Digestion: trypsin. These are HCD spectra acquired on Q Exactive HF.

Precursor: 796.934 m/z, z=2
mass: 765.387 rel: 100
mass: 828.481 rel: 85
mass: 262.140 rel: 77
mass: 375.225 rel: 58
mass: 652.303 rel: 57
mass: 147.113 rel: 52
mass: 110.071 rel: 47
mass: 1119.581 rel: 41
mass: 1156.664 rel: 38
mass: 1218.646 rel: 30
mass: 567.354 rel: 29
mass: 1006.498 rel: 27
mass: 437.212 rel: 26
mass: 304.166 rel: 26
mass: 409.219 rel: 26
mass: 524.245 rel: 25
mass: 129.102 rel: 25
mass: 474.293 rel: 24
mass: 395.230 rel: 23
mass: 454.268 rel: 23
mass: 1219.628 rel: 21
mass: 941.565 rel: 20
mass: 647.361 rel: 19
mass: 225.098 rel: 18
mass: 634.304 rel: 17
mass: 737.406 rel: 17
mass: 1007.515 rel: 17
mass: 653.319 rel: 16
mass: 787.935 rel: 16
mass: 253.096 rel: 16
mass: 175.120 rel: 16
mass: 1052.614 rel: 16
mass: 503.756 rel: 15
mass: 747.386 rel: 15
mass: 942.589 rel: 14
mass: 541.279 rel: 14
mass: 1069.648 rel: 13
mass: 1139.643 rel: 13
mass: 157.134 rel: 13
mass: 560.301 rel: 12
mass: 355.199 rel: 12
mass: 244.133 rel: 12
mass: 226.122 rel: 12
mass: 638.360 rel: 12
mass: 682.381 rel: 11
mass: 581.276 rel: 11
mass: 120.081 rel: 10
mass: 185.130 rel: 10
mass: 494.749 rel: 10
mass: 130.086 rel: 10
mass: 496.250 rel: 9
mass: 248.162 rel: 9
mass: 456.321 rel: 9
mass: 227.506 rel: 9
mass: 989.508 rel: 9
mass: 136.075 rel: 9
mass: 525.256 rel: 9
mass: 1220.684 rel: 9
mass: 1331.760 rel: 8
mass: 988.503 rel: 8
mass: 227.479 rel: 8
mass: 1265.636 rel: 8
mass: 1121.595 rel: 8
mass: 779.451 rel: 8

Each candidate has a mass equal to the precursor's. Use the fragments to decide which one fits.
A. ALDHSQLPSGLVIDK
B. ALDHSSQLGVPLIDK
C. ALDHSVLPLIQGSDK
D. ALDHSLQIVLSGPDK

A
Matched b and y ions: 18 for A, 9 for B, 7 for C and 9 for D.

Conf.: 99%
Explained peaks:
110.071 Imm-H
129.102 y1-18
130.086 y1-17
147.113 y1
157.134 a2
185.130 b2
225.098 int HS
244.133 y2-18
262.140 y2
355.199 int LPSG
375.225 y3
409.219 a4
437.212 b4
454.268 int PSGLV
474.293 y4
494.749 b10-18(2+)
496.250 a5
503.756 b10(2+)
524.245 b5
560.301 b11(2+)
567.354 int PSGLVI
634.304 b6-18
638.360 y12-18(2+)
647.361 y12(2+)
652.303 b6
747.386 b7-18
765.387 b7
787.935 precursor-18(2+)
828.481 y8
941.565 y9
988.503 b10-18
989.508 b10-18 13C
1006.498 b10
1052.614 y10-17
1119.581 b11
1139.643 y11-17
1156.664 y11
1218.646 b12